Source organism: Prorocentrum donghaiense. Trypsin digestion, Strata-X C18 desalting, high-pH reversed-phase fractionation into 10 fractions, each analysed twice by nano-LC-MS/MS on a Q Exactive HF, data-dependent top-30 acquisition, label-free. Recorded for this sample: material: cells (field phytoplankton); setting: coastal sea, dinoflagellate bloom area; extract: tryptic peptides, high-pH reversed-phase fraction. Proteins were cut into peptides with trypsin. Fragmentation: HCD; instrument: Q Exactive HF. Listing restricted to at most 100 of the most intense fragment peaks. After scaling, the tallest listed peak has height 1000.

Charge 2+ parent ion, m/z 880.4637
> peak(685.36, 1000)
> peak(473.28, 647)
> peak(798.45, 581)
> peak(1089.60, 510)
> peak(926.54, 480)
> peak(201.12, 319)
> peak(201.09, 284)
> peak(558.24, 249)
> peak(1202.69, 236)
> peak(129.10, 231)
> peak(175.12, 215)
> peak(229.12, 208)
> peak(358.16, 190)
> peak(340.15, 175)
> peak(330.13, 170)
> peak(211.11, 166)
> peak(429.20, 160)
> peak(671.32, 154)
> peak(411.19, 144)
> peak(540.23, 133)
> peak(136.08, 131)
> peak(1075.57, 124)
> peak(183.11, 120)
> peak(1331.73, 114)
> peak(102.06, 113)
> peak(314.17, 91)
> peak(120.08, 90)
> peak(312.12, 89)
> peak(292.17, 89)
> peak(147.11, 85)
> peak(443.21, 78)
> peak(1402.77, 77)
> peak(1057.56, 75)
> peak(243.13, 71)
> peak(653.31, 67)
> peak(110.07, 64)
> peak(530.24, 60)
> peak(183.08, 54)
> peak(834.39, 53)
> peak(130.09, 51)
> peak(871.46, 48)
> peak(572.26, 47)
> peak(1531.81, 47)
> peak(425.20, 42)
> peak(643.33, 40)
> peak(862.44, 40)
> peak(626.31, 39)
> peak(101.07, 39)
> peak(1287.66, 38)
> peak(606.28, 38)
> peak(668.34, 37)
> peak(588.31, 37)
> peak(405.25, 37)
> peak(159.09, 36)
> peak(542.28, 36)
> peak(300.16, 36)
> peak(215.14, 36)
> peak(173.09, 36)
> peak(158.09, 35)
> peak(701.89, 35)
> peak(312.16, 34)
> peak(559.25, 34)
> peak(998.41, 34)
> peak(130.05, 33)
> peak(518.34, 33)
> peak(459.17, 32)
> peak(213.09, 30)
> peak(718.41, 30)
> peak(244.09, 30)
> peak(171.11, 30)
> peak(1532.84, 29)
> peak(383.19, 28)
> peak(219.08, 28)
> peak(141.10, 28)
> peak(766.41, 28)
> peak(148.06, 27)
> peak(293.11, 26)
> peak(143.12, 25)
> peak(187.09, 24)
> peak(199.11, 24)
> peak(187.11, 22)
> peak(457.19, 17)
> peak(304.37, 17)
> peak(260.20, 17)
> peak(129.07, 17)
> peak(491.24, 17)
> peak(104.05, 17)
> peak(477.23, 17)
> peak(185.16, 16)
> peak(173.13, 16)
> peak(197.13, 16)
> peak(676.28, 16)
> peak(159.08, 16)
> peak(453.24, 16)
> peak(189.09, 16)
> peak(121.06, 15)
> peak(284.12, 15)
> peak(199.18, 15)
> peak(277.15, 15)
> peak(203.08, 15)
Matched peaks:
m/z 101.07: imm(Q)
m/z 102.06: a1
m/z 136.08: imm(Y)
m/z 158.09: y1-17
m/z 173.09: int EA-28
m/z 175.12: y1
m/z 183.08: int EA-18
m/z 201.09: int EA
m/z 201.12: a2
m/z 211.11: b2-18
m/z 213.09: int PD
m/z 215.14: int EL-28
m/z 229.12: b2
m/z 243.13: int EL
m/z 277.15: int LY
m/z 292.17: int YK
m/z 300.16: int VEA
m/z 312.12: int EAE-18
m/z 314.17: int AEL
m/z 330.13: int EAE
m/z 340.15: b3-18
m/z 358.16: b3
m/z 383.19: int LPDG
m/z 405.25: int LYK
m/z 411.19: b4-18
m/z 429.20: b4
m/z 443.21: int EAEL
m/z 473.28: y4
m/z 477.23: int AELY
m/z 518.34: int LYKL
m/z 540.23: b5-18
m/z 558.24: b5
m/z 588.31: y5
m/z 643.33: a6
m/z 653.31: b6-18
m/z 668.34: y6-17
m/z 671.32: b6
m/z 685.36: y6
m/z 701.89: y12^2
m/z 766.41: y13^2
m/z 798.45: y7
m/z 834.39: b7
m/z 871.46: parent-18^2
m/z 926.54: y8
m/z 1057.56: b9-18
m/z 1075.57: b9
m/z 1089.60: y9
m/z 1202.69: y10
m/z 1331.73: y11
m/z 1402.77: y12
m/z 1531.81: y13
Peptide call: EVEAELYKLPDGQLR - 99%
Molecular formula: C78H126N20O26
Monoisotopic mass: 1758.9152 Da
Mass error: -1.3 ppm
Matched intensity: 81%
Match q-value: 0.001
Source protein: Uncharacterized protein (PCOR1329_LOCUS80539, A0ABN9Y161)
Protein positions: 69-83
Residues the ladder does not order: E1-V2, G12-L14